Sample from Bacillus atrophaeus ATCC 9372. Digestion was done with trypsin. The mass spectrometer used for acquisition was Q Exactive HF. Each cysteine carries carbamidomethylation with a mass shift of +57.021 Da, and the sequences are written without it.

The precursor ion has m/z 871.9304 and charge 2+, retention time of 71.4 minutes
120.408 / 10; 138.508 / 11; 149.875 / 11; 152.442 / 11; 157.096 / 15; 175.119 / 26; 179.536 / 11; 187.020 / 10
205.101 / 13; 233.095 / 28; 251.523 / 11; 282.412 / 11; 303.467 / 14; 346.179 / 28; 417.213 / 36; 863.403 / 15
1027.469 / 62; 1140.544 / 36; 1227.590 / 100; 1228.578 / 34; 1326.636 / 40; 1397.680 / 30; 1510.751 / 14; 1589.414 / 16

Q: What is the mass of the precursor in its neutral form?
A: 1741.846 Da = 2 × (m/z − 1.00728).

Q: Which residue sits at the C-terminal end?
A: It is arginine (R).

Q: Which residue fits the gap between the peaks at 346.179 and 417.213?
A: Here the gap is 71.034, a match for alanine (A) with its residue mass of 71.037.

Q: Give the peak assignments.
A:
y1: 175.119
a2: 205.101
b2: 233.095
b3: 346.179
b4: 417.213
y8: 1027.469
y9: 1140.544
y10: 1227.590
y11: 1326.636
y12: 1397.680
y13: 1510.751

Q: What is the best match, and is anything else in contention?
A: {"TMLAVSLSSEEEYKR": "90%"}

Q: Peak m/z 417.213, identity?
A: The ion b4 accounts for m/z 417.213: the first 4 residues (TMLA), charge 1+.

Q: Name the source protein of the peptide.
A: Ornithine aminotransferase (rocD, A0ABM5M3F8), residues 148 to 162.

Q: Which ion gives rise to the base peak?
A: Peak m/z 1227.590 -> y10: the last 10 residues (SLSSEEEYKR), charge 1+.